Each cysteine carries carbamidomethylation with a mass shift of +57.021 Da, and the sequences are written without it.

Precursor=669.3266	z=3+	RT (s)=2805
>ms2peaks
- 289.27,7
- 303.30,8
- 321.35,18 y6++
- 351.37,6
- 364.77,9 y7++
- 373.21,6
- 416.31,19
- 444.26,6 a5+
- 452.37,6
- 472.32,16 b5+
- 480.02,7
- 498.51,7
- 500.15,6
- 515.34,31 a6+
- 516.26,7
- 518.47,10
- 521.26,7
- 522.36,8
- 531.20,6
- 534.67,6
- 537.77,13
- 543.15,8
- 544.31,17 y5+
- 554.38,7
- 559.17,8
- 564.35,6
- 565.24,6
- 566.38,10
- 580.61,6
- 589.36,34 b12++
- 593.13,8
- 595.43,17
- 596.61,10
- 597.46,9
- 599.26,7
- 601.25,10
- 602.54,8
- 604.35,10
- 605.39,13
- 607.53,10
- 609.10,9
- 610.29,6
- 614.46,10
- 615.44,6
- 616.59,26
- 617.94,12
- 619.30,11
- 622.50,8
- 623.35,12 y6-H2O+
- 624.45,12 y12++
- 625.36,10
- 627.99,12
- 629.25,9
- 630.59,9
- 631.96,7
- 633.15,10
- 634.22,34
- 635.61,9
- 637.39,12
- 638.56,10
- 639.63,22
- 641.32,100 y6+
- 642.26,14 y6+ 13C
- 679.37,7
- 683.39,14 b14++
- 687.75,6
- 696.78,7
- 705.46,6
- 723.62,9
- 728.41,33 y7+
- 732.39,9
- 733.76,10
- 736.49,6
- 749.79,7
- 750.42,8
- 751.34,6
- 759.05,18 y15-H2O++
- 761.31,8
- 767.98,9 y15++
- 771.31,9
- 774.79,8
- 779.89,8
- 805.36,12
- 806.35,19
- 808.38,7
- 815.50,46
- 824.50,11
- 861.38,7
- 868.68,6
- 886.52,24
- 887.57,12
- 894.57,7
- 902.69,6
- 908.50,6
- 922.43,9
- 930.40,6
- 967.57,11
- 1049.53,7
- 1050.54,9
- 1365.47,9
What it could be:
1) VSTAIATDTTTDTSPPSQGR, probability 90%
PTMs: none
Molecular formula: C81H136N24O35
Precursor mass error: -1.0 ppm
Cleavages seen: 6 of 19

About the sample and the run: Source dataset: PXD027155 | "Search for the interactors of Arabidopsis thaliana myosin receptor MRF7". The sample was taken from Arabidopsis thaliana. Co-immunoprecipitation study to identify binding partners of the Arabidopsis myosin receptor MRF7 and of its truncated form lacking the N-terminal DUF593 domain. Seedlings stably overexpressing GFP-MRF7 or GFP-ΔMRF7 and wild-type Col-0 seedlings were subjected to GFP-Trap pull-down, and the bound proteins were analysed by LC-MS with two repeats per line. Recorded for this sample: strain: Col-0; material: whole seedlings; genotype: overexpression of GFP-ΔMRF7 (lacking DUF593); treatment: GFP-Trap pull-down; time: 2 weeks; medium: half-strength MS agar; extract: GFP-Trap co-immunoprecipitate, in-gel trypsin digest. Proteins were cut into peptides with trypsin. Mass spectrometer: LTQ Orbitrap Velos. Fragmentation method: CID. Low-resolution MS/MS; allow 0.5 m/z on fragment masses.